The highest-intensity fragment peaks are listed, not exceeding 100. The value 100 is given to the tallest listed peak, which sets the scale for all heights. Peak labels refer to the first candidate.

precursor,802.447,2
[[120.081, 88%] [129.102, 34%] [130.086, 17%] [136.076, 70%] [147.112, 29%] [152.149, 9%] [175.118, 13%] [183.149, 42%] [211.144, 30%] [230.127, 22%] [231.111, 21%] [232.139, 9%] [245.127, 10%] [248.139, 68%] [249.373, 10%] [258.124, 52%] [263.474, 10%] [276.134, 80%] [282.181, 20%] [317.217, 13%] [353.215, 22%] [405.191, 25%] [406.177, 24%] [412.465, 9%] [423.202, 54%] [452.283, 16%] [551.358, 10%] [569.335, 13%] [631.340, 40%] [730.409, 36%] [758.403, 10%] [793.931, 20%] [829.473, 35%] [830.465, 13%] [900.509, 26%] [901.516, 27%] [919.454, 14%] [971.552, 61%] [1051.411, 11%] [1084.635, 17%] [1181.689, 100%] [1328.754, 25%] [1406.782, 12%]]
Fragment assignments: 147.112 = y1 | 317.217 = y3 | 631.340 = y6 | 730.409 = y7 | 829.473 = y8 | 900.509 = y9 | 971.552 = y10 | 1084.635 = y11 | 1181.689 = y12 | 1328.754 = y13 | 276.134 = b2 | 423.202 = b3 | 129.102 = y1-H2O | 130.086 = y1-NH3 | 258.124 = b2-H2O | 405.191 = b3-H2O | 406.177 = b3-NH3 | 248.139 = a2 | 793.931 = p-NH3++ | 183.149 = int(PL-CO) | 211.144 = int(PL) | 245.127 = int(FP) | 282.181 = int(PLA) | 353.215 = int(PLAA) | 452.283 = int(PLAAV) | 551.358 = int(PLAAVV) | 120.081 = Imm-F | 901.516 = y9 13C
Sequence: QFFPLAAVVGQEGIK
Confidence: 0.99
Modifications: none
Formula: C76H118N18O20
Share of listed intensity explained: 81%
Backbone bonds with an ion: 10 of 14
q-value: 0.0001
Measured neutral mass: 1602.879 Da

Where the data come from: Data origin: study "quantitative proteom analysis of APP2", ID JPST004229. The sample was sourced from Arabidopsis thaliana. Peptides were generated by digestion with trypsin. Instrument used: Orbitrap Exploris 480. Fragmentation used: HCD.